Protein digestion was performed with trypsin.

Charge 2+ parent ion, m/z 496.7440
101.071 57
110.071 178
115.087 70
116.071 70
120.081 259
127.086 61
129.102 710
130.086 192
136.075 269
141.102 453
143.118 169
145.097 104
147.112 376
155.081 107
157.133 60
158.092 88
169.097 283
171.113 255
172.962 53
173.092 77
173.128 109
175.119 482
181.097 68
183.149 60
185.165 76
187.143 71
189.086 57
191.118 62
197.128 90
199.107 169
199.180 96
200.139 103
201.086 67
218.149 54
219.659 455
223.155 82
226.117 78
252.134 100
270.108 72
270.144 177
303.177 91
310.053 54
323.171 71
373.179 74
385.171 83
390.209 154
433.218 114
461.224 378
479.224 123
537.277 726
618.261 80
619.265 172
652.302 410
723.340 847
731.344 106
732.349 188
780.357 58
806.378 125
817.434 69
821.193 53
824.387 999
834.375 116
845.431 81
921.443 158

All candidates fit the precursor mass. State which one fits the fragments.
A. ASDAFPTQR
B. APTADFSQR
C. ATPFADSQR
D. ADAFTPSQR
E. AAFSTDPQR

B: APTADFSQR. The b and y ions that match come to 4 for A, 11 for B, 8 for C, 5 for D and 4 for E.

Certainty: 0.99
Ion assignments:
imm(Q): 101.071
imm(F): 120.081
a2: 141.102
int(TA-CO): 145.097
int(TA-H2O): 155.081
y1-NH3: 158.092
b2: 169.097
int(PT-CO): 171.113
int(TA): 173.092
y1: 175.119
int(PT-H2O): 181.097
int(PT): 199.107
b3-H2O: 252.134
b3: 270.144
y2: 303.177
b4-H2O: 323.171
y3-NH3: 373.179
int(PTAD): 385.171
y3: 390.209
y8^2: 461.224
y4: 537.277
y5: 652.302
y6: 723.340
y7-H2O: 806.378
y7: 824.387
y8: 921.443